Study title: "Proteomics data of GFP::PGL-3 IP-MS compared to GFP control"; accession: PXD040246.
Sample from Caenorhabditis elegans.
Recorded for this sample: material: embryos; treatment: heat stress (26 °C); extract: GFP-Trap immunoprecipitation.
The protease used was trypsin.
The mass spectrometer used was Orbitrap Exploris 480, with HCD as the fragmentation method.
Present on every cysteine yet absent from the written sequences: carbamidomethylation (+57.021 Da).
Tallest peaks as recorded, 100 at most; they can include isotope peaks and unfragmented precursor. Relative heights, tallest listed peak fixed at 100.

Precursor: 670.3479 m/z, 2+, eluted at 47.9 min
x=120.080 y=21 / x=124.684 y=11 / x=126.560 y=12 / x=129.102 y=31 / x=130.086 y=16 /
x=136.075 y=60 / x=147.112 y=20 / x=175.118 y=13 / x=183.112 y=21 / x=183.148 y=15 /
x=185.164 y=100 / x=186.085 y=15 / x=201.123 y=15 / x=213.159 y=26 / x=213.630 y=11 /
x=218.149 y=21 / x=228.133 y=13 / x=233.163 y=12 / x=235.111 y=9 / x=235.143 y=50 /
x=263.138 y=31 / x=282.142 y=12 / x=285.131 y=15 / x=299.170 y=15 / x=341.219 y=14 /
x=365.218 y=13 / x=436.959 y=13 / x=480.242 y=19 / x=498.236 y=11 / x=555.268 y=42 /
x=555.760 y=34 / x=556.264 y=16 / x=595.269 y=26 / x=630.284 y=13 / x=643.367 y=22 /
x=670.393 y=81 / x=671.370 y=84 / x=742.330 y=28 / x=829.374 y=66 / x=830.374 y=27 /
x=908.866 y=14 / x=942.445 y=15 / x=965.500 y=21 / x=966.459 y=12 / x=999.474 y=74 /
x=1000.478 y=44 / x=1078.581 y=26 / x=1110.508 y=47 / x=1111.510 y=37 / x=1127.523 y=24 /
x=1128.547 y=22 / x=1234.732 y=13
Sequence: IVQGLSFDDFAK 99%
Mods: none
Elemental formula: C62H94N14O19
Precursor error: -0.5 ppm
Matched intensity: 58%
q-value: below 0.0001
Organism: Caenorhabditis elegans
Order not fixed by the main ion series: I1-V2
Identified fragments:
- 120.080: F immonium
- 129.102: y1-H2O
- 130.086: y1-NH3
- 147.112: y1
- 185.164: a2
- 186.085: internal-QG
- 201.123: y2-NH3
- 213.159: b2
- 218.149: y2
- 228.133: internal-VQ
- 299.170: internal-QGL
- 341.219: b3
- 365.218: y3
- 480.242: y4
- 555.268: y10-H2O++
- 555.760: y10-NH3++
- 556.264: y10-NH3++ 13C
- 595.269: y5
- 742.330: y6
- 829.374: y7
- 830.374: y7 13C
- 942.445: y8
- 999.474: y9
- 1000.478: y9 13C
- 1110.508: y10-NH3
- 1111.510: y10-NH3 13C
- 1127.523: y10